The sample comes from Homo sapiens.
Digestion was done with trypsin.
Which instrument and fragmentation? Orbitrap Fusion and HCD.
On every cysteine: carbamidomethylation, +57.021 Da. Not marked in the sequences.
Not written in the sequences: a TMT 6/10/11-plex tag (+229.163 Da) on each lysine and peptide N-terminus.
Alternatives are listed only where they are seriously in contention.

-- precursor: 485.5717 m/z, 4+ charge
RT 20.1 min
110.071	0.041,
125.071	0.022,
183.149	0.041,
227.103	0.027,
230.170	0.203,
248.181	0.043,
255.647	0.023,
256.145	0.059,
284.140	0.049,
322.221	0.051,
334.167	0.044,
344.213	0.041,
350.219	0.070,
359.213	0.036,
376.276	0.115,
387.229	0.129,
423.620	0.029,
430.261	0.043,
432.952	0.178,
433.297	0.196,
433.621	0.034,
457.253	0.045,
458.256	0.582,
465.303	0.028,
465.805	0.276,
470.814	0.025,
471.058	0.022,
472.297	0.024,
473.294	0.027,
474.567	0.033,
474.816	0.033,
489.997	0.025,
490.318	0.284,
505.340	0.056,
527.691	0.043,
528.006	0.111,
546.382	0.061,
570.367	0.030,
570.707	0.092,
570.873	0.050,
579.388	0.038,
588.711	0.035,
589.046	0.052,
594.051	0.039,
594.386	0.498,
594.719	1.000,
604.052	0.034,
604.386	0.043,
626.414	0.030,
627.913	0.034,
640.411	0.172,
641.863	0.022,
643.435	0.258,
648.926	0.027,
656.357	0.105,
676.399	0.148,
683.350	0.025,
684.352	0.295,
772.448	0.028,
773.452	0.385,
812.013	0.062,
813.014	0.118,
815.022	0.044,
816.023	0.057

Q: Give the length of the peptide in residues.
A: Number of residues: 11.

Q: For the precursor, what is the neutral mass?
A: Subtract 1.00728 from the m/z and multiply the result by 4: 1938.258 Da.

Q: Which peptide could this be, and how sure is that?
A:
#1 EITKPLRPLGK | very high

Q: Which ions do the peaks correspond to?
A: {"230.170": "tag ion", "322.221": "y4^2", "359.213": "b1", "376.276": "y1", "432.952": "b7^3", "433.297": "y2", "465.303": "b8^3", "465.805": "b4^2", "472.297": "b2", "489.997": "y9^3", "505.340": "y7^2", "527.691": "y10^3", "546.382": "y3", "570.873": "b6^2", "626.414": "y4-17", "640.411": "b7-17^2", "643.435": "y4", "648.926": "b7^2"}

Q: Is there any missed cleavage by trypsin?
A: No.

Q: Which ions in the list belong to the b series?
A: b1, b2, b4, b6, b7 and b8.

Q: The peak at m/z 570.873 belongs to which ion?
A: That's b6^2 at m/z 570.873, in other words the first 6 residues (EITKPL), charge 2+.

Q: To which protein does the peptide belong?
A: Eukaryotic translation initiation factor 4 gamma 1 (EIF4G1, Q04637), residues 1361 to 1371.